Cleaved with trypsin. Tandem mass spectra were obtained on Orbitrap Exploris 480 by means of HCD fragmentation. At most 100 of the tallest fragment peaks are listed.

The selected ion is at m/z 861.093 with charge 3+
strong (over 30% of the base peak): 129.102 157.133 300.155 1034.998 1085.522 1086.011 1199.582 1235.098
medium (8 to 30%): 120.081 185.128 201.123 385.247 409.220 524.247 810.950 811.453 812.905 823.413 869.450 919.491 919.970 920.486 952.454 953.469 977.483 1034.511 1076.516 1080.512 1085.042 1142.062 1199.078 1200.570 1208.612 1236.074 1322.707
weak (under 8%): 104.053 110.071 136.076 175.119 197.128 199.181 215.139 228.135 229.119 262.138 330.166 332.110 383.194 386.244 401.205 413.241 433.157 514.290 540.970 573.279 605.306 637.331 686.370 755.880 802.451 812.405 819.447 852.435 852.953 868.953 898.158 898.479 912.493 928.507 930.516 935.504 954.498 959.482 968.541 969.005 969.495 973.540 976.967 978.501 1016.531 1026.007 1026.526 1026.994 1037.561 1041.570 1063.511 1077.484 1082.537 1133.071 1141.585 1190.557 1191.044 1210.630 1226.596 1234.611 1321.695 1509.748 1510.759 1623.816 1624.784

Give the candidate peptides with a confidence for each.
1. IADITDDTLNGMIKQEWLDSFR - 0.99

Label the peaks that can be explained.
104.05 immonium M, 120.08 immonium F, 157.13 a_2, 175.12 y_1, 185.13 b_2, 300.16 b_3, 330.17 int(DIT), 332.11 int(TDD), 385.25 a_4, 401.21 int(ADIT), 409.22 y_3, 413.24 b_4, 433.16 int(TDDT), 514.29 b_5, 524.25 y_4, 637.33 y_5, 812.41 y_13²⁺, 812.91 y_13²⁺ iso1, 823.41 y_6, 868.95 y_14²⁺, 952.45 y_7, 976.97 y_16²⁺, 1034.51 y_17²⁺, 1076.52 y_18-NH3²⁺, 1080.51 y_8, 1190.56 y_20-NH3²⁺, 1199.08 y_20²⁺, 1208.61 y_9, 1234.61 y_21²⁺, 1321.70 y_10, 1322.71 y_10 iso1, 1509.75 y_12, 1510.76 y_12 iso1, 1623.82 y_13

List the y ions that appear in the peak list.
y1, y3, y4, y5, y6, y7, y8, y9, y10, y12, y13, y14, y16, y17, y20 and y21.

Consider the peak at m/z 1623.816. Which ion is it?
The m/z 1623.816 peak is y_13, meaning the last 13 residues (NGMIKQEWLDSFR), charge 1+.